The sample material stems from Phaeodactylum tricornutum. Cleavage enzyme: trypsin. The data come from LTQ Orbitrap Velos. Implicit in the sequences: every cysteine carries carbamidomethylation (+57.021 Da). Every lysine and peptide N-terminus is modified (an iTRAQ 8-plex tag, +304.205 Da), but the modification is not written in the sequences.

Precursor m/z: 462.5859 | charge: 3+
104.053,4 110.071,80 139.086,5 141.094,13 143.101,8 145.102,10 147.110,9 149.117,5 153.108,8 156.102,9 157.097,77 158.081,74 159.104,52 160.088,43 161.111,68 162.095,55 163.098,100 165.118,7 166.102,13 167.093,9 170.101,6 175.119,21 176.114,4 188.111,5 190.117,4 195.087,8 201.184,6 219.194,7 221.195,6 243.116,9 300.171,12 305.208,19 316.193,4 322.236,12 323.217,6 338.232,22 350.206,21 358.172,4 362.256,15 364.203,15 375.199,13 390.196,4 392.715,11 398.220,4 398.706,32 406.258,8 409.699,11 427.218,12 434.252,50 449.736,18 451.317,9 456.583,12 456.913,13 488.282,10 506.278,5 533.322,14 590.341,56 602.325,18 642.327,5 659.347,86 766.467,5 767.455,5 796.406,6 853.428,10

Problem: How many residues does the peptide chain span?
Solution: A total of 10 residues.

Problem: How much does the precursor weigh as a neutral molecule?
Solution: Neutral mass: 1384.736 Da; formula: (m/z − 1.00728) × 3.

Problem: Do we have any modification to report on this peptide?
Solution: No reportable modification.

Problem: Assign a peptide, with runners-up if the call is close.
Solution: {"EVGHGNLAER": "99%"}

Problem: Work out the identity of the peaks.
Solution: 110.071 is imm. H; 175.119 is y1+; 358.172 is y3-NH3+; 364.203 is b4++; 375.199 is y3+; 390.196 is y7-NH3++; 392.715 is b5++; 398.706 is y7++; 406.258 is a1+; 427.218 is y8++; 434.252 is b1+; 449.736 is b6++; 456.583 is parent-H2O+++; 456.913 is parent-NH3+++; 488.282 is y4+; 506.278 is b7++; 533.322 is b2+; 590.341 is b3+; 602.325 is y5+; 642.327 is y6-NH3+; 659.347 is y6+; 796.406 is y7+; 853.428 is y8+

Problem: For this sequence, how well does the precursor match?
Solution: The mass error is -0.5 ppm, as the calculated m/z is 462.5861.